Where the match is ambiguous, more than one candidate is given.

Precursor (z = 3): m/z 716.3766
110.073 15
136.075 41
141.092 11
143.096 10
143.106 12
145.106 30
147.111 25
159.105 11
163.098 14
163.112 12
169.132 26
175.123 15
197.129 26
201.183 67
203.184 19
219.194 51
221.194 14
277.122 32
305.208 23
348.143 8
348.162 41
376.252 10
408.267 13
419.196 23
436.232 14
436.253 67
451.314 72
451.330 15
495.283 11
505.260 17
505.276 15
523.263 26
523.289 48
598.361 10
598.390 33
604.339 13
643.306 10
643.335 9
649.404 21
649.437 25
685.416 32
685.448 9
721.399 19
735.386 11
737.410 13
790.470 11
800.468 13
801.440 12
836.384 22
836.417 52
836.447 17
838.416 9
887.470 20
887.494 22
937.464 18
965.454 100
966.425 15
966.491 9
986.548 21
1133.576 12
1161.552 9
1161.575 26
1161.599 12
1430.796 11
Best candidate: (itraq8)-MSPTDEPVVSN(deam)SFK(itraq8)
Reliability: 0.98
Modifications: an iTRAQ 8-plex tag on the N-terminus, deamidation on N11 and an iTRAQ 8-plex tag on K14
Share of listed intensity explained: 38%
Backbone bonds with an ion: 10 of 13
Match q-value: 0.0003
Measured neutral mass: 2146.108 Da
Peak assignments: 436.25 b1 | 451.31 y1 | 495.28 a2 | 505.28 b2-H2O | 523.29 b2 | 598.39 y2 | 685.42 y3 | 721.40 b4 | 836.42 b5 | 887.47 y5 | 937.46 a6 | 965.45 b6 | 986.55 y6 | 1133.58 a8 | 1161.58 b8

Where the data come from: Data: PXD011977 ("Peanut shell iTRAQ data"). The sample comes from Arachis hypogaea. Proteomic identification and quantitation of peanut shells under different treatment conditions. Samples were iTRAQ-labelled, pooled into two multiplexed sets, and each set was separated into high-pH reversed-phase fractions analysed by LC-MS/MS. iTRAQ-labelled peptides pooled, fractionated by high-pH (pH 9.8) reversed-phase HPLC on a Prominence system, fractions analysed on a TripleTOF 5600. Sample conditions: run type: fraction series; material: shell; extract: high-pH reversed-phase peptide fraction; itraq channels: mixed treatment conditions. The digest was prepared with trypsin. Tandem mass spectra were obtained on TripleTOF 5600.